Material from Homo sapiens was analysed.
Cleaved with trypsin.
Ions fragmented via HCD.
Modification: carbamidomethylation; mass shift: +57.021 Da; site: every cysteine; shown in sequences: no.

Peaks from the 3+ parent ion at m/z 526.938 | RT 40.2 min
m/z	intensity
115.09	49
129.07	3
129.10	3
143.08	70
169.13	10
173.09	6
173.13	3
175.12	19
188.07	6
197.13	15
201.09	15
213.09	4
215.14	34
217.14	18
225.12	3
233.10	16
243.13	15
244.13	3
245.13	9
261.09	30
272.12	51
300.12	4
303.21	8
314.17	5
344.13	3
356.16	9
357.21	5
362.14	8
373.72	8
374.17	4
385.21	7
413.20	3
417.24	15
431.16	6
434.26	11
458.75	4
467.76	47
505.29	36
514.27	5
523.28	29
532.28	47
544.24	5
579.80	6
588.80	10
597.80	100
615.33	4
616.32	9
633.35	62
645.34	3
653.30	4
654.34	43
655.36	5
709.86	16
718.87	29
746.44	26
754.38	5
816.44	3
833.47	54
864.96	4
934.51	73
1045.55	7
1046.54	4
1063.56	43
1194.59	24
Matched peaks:
115.09: a2+
143.08: b2+
173.09: internal AE-CO
175.12: y1+
201.09: internal AE
215.14: internal EI-CO
217.14: internal IM-CO
225.12: internal EI-H2O
233.10: internal ME-CO
243.13: internal EI
244.13: a3+
245.13: internal IM
261.09: internal ME
272.12: b3+
303.21: y2+
314.17: internal AEI
344.13: internal MET-H2O
356.16: internal EIM-H2O
357.21: a4+
362.14: internal MET
373.72: y6++
374.17: internal EIM
385.21: b4+
417.24: y7++
434.26: y3+
458.75: y8-H2O++
467.76: y8++
505.29: y4+
523.28: y9-H2O++
532.28: y9++
588.80: y10-H2O++
597.80: y10++
616.32: y5-NH3+
633.35: y5+
645.34: y11-H2O++
654.34: y11++
709.86: y12-H2O++
718.87: y12++
746.44: y6+
754.38: y13++
816.44: y7-NH3+
833.47: y7+
934.51: y8+
1045.55: y9-H2O+
1046.54: y9-NH3+
1063.56: y9+
1194.59: y10+
Sequences that fit:
1. AAEIMETSIQAMKR 0.99
Formula: C65H115N19O22S2; Share of listed intensity explained: 92%; Bond coverage: 13 of 13; Protein's organism: Homo sapiens; Precursor neutral mass: 1577.792 Da